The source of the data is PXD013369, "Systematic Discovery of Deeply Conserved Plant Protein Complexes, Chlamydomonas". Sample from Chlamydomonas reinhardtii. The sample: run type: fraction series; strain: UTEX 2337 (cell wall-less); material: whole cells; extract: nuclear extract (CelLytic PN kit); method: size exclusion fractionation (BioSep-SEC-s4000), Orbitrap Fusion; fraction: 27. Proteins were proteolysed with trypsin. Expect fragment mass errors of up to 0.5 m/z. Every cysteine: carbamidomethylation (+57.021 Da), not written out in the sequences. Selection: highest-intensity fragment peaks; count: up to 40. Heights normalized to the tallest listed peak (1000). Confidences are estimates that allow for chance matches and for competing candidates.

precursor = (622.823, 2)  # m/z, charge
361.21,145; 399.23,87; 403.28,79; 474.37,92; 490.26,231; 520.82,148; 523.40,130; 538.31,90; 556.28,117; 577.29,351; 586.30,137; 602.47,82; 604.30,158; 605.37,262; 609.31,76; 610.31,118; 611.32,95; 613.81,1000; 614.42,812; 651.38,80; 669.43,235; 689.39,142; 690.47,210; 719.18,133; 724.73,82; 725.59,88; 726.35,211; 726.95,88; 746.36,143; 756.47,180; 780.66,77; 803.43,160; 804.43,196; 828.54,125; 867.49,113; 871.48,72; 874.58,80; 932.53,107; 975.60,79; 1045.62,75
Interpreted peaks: y2+ 361.21 | y3+ 474.37 | y4+ 602.47 | y5+ 689.39 | y6+ 804.43 | y7+ 932.53 | y8+ 1045.62 | y8++ 523.40 | b5+ 556.28 | b5-H2O+ 538.31 | b8-NH3+ 867.49 | prec-H2O++ 613.81
Top candidate: QALQDSQLWR
Confidence: 0.99
Alternatives: none
Cleavages seen: 7 of 9 | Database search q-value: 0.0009 | Observed mass: 1243.631 Da | Order not fixed by the main ion series: Q1-A2, W9-R10